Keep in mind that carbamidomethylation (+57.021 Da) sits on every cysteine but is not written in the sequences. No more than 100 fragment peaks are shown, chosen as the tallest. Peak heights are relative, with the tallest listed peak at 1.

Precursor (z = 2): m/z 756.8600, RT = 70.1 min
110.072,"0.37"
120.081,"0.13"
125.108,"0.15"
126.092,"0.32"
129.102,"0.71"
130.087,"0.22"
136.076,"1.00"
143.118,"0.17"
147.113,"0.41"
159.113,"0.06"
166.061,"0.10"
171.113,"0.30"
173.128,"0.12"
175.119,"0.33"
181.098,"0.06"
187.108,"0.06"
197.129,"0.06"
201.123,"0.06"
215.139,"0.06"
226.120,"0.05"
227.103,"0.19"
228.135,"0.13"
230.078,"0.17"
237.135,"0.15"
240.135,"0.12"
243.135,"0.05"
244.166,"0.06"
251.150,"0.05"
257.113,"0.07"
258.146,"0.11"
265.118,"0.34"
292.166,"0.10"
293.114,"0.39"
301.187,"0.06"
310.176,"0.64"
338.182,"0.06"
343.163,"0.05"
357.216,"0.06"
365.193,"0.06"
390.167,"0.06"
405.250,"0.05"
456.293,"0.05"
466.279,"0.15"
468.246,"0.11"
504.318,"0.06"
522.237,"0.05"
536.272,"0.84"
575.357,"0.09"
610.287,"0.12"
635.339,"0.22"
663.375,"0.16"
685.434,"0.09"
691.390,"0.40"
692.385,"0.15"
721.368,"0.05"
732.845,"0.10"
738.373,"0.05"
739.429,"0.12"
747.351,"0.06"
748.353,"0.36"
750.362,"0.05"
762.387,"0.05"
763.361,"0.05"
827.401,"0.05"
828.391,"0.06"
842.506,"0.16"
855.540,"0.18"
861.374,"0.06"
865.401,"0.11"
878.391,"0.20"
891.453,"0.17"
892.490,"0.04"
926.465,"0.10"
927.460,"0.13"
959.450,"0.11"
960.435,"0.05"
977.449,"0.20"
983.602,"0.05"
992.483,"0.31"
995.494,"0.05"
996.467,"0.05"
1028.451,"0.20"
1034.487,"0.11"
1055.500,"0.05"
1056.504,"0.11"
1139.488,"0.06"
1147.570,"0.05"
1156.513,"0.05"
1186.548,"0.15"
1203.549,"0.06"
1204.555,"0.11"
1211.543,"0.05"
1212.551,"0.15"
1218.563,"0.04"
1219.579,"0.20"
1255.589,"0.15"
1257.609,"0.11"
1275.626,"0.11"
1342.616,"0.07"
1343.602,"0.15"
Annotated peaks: [(147.11, "y(1)"), (310.18, "y(2)"), (536.27, "y(4)"), (635.34, "y(5)"), (750.36, "y(6)"), (865.40, "y(7)"), (1028.45, "y(8)"), (1156.51, "y(9)"), (1255.59, "y(10)"), (1342.62, "y(11)"), (171.11, "b(1)"), (258.15, "b(2)"), (357.22, "b(3)"), (763.36, "b(6)"), (878.39, "b(7)"), (977.45, "b(8)"), (1203.55, "b(10)"), (129.10, "y(1)-H2O"), (130.09, "y(1)-NH3"), (292.17, "y(2)-H2O"), (1139.49, "y(9)-NH3"), (240.14, "b(2)-H2O"), (468.25, "b(4)-NH3"), (861.37, "b(7)-NH3"), (959.45, "b(8)-H2O"), (960.44, "b(8)-NH3"), (1056.50, "b(9)-H2O"), (143.12, "a(1)"), (748.35, "precursor-NH3^2"), (159.11, "internal SV-CO"), (187.11, "internal SV"), (197.13, "internal VP"), (227.10, "internal PE"), (228.14, "internal VQ"), (265.12, "internal EY-CO"), (293.11, "internal EY"), (390.17, "internal PEY"), (136.08, "immonium Y")]
Potential peptides: {"[Acetyl]-KSVQYDDVPEYK": "99%"}
Modifications: acetylation on the N-terminus; Elemental formula: C68H101N15O24; Precursor mass error: -5.9 ppm; Explained intensity: 54%; Cleavages seen: 10 of 11; Species: Homo sapiens; Order not fixed by the main ion series: P9-E10

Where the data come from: Species sampled: Homo sapiens. Experimental condition: strain: OVISE; material: cultured cells; genotype: ARID1A mutant with tet-inducible wild-type ARID1A; treatment: vehicle (DMSO); time: 96 h; medium: RPMI 1640 with 10% fetal calf serum. Peptides were produced with trypsin as the protease. Fragmentation was done with HCD.